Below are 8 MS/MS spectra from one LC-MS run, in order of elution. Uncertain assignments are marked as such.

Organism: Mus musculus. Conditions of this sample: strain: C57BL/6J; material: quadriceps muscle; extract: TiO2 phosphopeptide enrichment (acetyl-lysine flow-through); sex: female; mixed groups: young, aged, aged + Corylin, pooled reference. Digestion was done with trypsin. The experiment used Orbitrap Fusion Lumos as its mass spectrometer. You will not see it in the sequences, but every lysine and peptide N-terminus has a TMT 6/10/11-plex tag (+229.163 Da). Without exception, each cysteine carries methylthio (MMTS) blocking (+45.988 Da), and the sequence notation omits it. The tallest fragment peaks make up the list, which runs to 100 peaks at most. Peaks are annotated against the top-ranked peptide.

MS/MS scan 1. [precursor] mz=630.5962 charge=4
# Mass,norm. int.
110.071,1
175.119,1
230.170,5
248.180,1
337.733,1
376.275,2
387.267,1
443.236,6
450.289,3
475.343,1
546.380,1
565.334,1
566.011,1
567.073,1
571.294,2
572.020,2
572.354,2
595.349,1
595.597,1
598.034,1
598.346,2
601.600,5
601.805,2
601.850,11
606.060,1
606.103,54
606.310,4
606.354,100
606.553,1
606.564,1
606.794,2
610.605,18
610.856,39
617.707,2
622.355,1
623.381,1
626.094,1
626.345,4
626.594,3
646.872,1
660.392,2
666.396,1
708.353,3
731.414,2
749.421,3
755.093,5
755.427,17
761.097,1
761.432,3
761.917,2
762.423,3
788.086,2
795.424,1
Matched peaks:
110.071	immonium H
175.119	y1
230.170	cleaved tag
337.733	b2^2
387.267	b3^2
443.236	y5
450.289	b5-H3PO4^2
565.334	b7-H3PO4^2
571.294	y6
606.103	precursor-H3PO4^4
606.354	precursor-H3PO4^4 13C
622.355	b8-H3PO4^2
623.381	KHQ internal
626.094	precursor-H2O^4
626.345	precursor-NH3^4
626.594	precursor-NH3^4 13C
646.872	y10^2
708.353	y7
761.917	y12^2
762.423	y12^2 13C
Candidates, best first:
* SKVGS(+79.97)TENIKHQPGGGR	very likely, 90%
Mods: phosphorylation on S5; Molecular formula: C96[13C]12H183N29[15N]3O34P; Precursor mass error: -2.7 ppm; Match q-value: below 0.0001; Protein match: Microtubule-associated protein 4 (Map4, P27546); Order not fixed by the main ion series: S1-K2, G4-S5, T6-E7, N8-K10, P13-G16

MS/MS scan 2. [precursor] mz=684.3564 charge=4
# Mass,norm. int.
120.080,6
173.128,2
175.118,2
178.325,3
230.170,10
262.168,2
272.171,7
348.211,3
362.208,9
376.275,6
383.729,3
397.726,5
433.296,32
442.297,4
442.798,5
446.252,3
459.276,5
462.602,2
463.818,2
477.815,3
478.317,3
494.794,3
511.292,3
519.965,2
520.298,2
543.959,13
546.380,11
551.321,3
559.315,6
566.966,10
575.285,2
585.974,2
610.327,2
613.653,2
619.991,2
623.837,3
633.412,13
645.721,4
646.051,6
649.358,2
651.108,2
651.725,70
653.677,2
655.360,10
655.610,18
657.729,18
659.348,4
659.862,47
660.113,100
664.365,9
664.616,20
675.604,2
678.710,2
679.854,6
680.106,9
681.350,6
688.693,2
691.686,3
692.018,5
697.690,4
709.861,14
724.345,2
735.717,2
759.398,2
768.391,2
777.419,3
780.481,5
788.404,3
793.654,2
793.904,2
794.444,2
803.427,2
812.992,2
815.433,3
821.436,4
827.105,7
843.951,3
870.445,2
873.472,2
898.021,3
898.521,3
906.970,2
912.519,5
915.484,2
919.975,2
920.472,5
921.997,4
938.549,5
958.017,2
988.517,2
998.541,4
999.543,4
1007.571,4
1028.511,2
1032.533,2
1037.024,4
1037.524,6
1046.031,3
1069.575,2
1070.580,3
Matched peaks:
120.080	immonium F
230.170	cleaved tag
262.168	b2^2
362.208	b4^2
376.275	y1
397.726	b5^2
433.296	y2
446.252	b6^2
462.602	b10^3
543.959	b12^3
546.380	y3
551.321	b8^2
633.412	y4
659.862	precursor-H3PO4^4
660.113	precursor-H3PO4^4 13C
679.854	precursor-H2O^4
680.106	precursor-NH3^4
777.419	b5-NH3
780.481	y5
794.444	b5
815.433	b12^2
873.472	y14-H3PO4^2
921.997	y15-H3PO4^2
938.549	y7
1007.571	y8-H3PO4
1046.031	b17-H3PO4^2
Candidates, best first:
* HRAEAPPLQREDS(+79.97)GTFSLGK	very likely, 90%
* HRAEAPPLQREDSGT(+79.97)FSLGK	long shot, 5%
Same sequence; the site is what is uncertain.
Mods: phosphorylation on S13; Molecular formula: C110[13C]8H191N32[15N]2O38P; Precursor mass error: -1.5 ppm; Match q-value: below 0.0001; Protein match: Interferon-inducible double-stranded RNA-dependent protein kinase activator A (Prkra, Q9WTX2); Order not fixed by the main ion series: H1-R2, A3-E4, P7-L8, Q9-R10, E11-D12, G14-T15

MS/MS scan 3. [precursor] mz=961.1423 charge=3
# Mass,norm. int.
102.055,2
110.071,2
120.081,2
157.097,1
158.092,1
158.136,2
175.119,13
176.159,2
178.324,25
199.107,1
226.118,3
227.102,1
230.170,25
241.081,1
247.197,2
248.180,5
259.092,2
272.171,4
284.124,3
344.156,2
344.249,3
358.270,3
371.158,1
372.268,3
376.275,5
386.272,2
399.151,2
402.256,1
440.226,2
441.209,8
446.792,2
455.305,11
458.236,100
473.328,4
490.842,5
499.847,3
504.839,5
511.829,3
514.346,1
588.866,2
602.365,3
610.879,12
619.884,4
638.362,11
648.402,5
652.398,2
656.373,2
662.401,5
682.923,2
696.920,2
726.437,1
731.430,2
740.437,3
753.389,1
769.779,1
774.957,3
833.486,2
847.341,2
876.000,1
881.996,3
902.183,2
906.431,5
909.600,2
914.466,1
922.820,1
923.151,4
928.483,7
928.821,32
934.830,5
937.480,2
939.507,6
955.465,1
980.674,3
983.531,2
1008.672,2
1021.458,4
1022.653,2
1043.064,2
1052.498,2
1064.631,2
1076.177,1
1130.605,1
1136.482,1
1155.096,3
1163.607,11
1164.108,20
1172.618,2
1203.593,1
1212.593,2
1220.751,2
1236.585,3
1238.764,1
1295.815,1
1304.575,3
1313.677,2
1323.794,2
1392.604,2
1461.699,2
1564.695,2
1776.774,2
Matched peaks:
102.055	immonium E
120.081	immonium F
158.092	y1-NH3
175.119	y1
230.170	cleaved tag
284.124	PAD internal
344.156	y3-NH3
371.158	SPAD internal
372.268	b2^2
386.272	b1
399.151	PADD internal
440.226	y4-H2O
441.209	y4-NH3
455.305	b4-H3PO4^2
458.236	y4
504.839	b5-H3PO4^2
610.879	b7-H3PO4^2
696.920	b9-H3PO4^2
740.437	b10-H3PO4^2
881.996	b13-H3PO4^2
906.431	y8
909.600	b4-H3PO4
928.483	precursor-H3PO4^3
939.507	b14-H3PO4^2
955.465	precursor-NH3^3
1008.672	b5-H3PO4
1021.458	y9
1136.482	y10
1163.607	b18-H3PO4^2
1164.108	b18-H3PO4^2 13C
1203.593	b18-H2O^2
1212.593	b18^2
1220.751	b7-H3PO4
1304.575	y12
Candidates, best first:
* RKPS(+79.97)VPDTASPADDSFVDPGER	near certain, 99%
Mods: phosphorylation on S4; Molecular formula: C115[13C]8H196N31[15N]2O44P; Precursor mass error: -0.3 ppm; Protein match: SH2/SH3 adapter protein Nck1 (Nck1, Q99M51); Order not fixed by the main ion series: P3-S10, P11-A12, S15-D18, P19-E21

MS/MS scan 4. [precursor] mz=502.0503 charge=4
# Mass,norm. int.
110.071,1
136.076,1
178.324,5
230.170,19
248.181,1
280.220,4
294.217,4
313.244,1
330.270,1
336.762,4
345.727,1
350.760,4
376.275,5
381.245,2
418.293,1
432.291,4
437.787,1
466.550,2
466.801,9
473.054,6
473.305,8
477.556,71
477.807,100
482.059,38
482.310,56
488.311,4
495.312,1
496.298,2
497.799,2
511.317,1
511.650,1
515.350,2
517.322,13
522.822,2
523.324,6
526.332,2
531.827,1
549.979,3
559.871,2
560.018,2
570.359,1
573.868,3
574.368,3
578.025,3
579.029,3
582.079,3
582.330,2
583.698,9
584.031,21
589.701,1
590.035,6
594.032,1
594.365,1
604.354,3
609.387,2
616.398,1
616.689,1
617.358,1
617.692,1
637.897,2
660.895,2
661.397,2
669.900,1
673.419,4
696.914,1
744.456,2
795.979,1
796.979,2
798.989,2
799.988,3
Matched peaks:
136.076	immonium Y
230.170	cleaved tag
294.217	b1^2
345.727	y4^2
350.760	b2^2
376.275	y1
381.245	y5^2
432.291	b3^2
437.787	y6^2
466.801	b4-H3PO4^2
477.556	precursor-H3PO4^4
477.807	precursor-H3PO4^4 13C
488.311	y7^2
497.799	precursor-NH3^4
515.350	y2-NH3
517.322	b5-H3PO4^2
522.822	y8-H3PO4^2
573.868	b6-H3PO4^2
574.368	b6-H3PO4^2 13C
604.354	y9-H3PO4^2
609.387	b7-H3PO4^2
616.398	y3-NH3
637.897	b8-H3PO4^2
660.895	y10-H3PO4^2
661.397	y10-H3PO4^2 13C
673.419	y4-NH3
744.456	y5-NH3
Candidates, best first:
* KIYS(+79.97)TLAGTRK	near certain, 98%
Mods: phosphorylation on S4; Molecular formula: C79[13C]12H157N19[15N]3O25P; Precursor mass error: -1.0 ppm; Protein match: Electrogenic aspartate/glutamate antiporter SLC25A12, mitochondrial (Slc25a12, Q8BH59); Order not fixed by the main ion series: G8-R10

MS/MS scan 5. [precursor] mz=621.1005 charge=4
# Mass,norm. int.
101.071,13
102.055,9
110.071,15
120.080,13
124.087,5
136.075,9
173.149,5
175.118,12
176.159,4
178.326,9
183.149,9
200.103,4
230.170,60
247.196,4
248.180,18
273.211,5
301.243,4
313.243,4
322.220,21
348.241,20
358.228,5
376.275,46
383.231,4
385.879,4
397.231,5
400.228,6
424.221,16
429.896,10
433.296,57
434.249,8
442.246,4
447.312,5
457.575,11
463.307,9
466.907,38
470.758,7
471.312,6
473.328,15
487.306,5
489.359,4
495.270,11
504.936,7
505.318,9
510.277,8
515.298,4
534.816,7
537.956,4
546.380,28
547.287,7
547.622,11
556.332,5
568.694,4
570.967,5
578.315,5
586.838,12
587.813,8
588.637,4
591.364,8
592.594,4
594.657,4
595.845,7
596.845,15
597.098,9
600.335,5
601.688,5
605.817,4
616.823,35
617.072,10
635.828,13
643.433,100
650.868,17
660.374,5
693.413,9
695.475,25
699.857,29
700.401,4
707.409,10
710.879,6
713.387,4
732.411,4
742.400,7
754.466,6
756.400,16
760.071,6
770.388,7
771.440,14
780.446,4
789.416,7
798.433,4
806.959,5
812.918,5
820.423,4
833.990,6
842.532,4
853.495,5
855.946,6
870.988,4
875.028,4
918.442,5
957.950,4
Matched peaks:
101.071	immonium Q
110.071	immonium H
200.103	QA internal
230.170	cleaved tag
322.220	y4^2
348.241	b4-H3PO4^2
376.275	y1
385.879	b7^3
397.231	b4^2
424.221	b8^3
433.296	y2
466.907	b9^3
546.380	y3
547.287	b11^3
547.622	b11^3 13C
570.967	b12^3
578.315	b7^2
586.838	b8-H3PO4^2
635.828	b8^2
643.433	y4
650.868	b9-H3PO4^2
695.475	b4-H3PO4
699.857	b9^2
707.409	b10-H3PO4^2
732.411	y11^2
754.466	y5-NH3
756.400	b10^2
771.440	b11-H3PO4^2
806.959	b12-H3PO4^2
820.423	b11^2
842.532	y6
855.946	b12^2
870.988	b13-H3PO4^2
Candidates, best first:
* LRLT(+79.97)PQHDQIQAQPLGK	near certain, 99%
Mods: phosphorylation on T4; Molecular formula: C101[13C]8H184N29[15N]2O32P; Precursor mass error: +2.4 ppm; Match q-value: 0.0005; Protein match: mRNA-decapping enzyme 1A (Dcp1a, Q91YD3); Order not fixed by the main ion series: L1-T4, P5-Q6

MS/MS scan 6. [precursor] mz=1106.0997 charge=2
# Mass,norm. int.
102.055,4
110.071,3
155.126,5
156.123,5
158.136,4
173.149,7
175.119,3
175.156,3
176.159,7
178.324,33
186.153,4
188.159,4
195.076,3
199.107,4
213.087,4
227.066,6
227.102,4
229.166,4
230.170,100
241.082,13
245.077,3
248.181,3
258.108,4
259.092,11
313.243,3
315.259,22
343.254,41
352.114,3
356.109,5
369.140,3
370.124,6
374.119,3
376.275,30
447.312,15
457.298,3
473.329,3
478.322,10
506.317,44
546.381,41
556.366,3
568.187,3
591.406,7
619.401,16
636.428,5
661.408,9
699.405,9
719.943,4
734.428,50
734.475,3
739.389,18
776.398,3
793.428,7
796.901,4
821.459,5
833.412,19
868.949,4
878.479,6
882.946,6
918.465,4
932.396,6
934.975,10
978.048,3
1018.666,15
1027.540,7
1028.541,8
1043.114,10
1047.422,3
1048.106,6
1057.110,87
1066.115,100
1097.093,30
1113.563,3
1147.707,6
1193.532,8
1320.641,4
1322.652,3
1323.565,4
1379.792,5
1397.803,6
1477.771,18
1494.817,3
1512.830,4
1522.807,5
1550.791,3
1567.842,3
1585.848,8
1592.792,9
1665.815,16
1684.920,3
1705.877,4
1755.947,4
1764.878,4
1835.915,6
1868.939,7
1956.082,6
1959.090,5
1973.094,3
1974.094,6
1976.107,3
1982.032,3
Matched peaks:
102.055	immonium E
230.170	cleaved tag
315.259	a1
343.254	b1
376.275	y1
447.312	y2
478.322	a2
506.317	b2
546.381	y3
591.406	a3
619.401	b3
661.408	y4
734.428	b4
739.389	y8^2
796.901	y9^2
821.459	b5
833.412	b9^2
882.946	b10^2
918.465	b11^2
934.975	y11^2
1018.666	y5
1057.110	precursor-H3PO4^2
1097.093	precursor-H2O^2
1147.707	y6
1193.532	b7
1477.771	y8
1550.791	b8
1592.792	y9
1665.815	b9
1705.877	y10
1764.878	b10
1835.915	b11
1868.939	y11
Candidates, best first:
* LYIDSY(+79.97)EKDVAK	near certain, 99%
Mods: phosphorylation on Y6; Molecular formula: C90[13C]12H163N17[15N]3O31P; Precursor mass error: +0.2 ppm; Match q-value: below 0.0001; Protein match: Phosphoglucomutase-1 (Pgm1, Q9D0F9); Order not fixed by the main ion series: none

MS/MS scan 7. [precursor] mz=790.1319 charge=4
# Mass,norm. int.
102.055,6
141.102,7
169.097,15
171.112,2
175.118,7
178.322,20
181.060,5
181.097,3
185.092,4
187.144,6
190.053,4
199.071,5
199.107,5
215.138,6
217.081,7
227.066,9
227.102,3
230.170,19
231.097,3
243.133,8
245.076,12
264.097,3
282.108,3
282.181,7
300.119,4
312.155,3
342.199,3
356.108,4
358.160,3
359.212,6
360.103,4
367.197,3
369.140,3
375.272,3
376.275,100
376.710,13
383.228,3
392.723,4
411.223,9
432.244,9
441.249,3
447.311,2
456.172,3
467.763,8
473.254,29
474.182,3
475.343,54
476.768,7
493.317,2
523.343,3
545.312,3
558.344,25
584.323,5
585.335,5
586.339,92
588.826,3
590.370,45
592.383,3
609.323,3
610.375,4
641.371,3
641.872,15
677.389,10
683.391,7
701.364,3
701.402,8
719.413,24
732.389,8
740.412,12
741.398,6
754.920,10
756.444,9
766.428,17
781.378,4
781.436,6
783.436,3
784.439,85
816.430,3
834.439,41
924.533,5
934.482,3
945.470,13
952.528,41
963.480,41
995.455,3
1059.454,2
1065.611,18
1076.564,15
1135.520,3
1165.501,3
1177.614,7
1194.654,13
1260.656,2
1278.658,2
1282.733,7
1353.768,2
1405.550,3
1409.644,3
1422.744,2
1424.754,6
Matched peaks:
102.055	immonium E
141.102	PA-CO internal
169.097	PA internal
171.112	PT-CO internal
181.097	PT-H2O internal
187.144	TI-CO internal
199.071	ES-H2O internal
199.107	PT internal
215.138	TI internal
217.081	ES internal
227.066	ED-H2O internal
230.170	cleaved tag
231.097	TE internal
243.133	LE internal
245.076	ED internal
282.181	PAL internal
358.160	IED internal
359.212	b1
360.103	DED internal
367.197	PTPA internal
376.275	y1
383.228	TPAL internal
411.223	PALE internal
473.254	b2
475.343	y2
558.344	a3
586.339	b3
590.370	y3
609.323	PTPALE internal
683.391	b4
701.402	y4-H2O
719.413	y4
756.444	a5
766.428	b5-H2O
784.439	b5
816.430	y5-H2O
834.439	y5
924.533	a7
945.470	y6-H2O
952.528	b7
963.480	y6
1065.611	b8
1076.564	y7
1177.614	y8
1194.654	b9
1260.656	y9-H2O
1278.658	y9
Candidates, best first:
* ENIPTPALESTES(+79.97)SNTTIEDEDVK	long shot, 35%
* ENIPTPALESTESS(+79.97)NTTIEDEDVK	long shot, 25%
* ENIPTPALES(+79.97)TESSNTTIEDEDVK	long shot, 20%
* ENIPTPALEST(+79.97)ESSNTTIEDEDVK	long shot, 15%
Same sequence; the site is what is uncertain.
Protein match: Calcium/calmodulin-dependent protein kinase II, delta (Camk2d, F6RWZ9)

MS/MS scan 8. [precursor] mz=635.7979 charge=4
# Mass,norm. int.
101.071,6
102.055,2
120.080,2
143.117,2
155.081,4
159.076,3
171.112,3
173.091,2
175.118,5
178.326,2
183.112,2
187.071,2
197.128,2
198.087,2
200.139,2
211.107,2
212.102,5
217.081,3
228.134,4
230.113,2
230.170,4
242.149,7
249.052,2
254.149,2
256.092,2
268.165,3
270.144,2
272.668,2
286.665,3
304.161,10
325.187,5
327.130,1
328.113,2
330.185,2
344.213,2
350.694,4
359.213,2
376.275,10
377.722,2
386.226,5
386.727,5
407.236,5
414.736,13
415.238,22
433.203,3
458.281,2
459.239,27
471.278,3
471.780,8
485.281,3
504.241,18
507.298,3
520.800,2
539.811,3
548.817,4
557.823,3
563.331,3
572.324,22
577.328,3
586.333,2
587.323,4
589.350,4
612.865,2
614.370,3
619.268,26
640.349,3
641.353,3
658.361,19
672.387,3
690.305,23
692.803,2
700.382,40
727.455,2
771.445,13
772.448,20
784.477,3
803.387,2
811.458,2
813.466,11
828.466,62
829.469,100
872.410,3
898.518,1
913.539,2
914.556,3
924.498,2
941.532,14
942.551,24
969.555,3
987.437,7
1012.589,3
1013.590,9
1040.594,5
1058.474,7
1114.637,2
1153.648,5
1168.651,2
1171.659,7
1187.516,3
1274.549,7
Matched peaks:
101.071	immonium Q
102.055	immonium E
175.118	y1
230.170	cleaved tag
304.161	y2
344.213	b1
433.203	y3
459.239	b2
504.241	y4
572.324	b3
619.268	y5
672.387	a4
690.305	y6
700.382	b4
803.387	y7
813.466	b5
872.410	y8-H3PO4
924.498	b6-NH3
941.532	b6
987.437	y9-H3PO4
1040.594	b7
1058.474	y10-H3PO4
1168.651	b8
1187.516	y11-H3PO4
1274.549	y12-H3PO4
Candidates, best first:
* NDLQLQVQSEADS(+79.97)LADAEER	near certain, 98%
Mods: phosphorylation on S13; Molecular formula: C98[13C]4H168N28[15N]O44P; Precursor mass error: -0.7 ppm; Order not fixed by the main ion series: S9-S13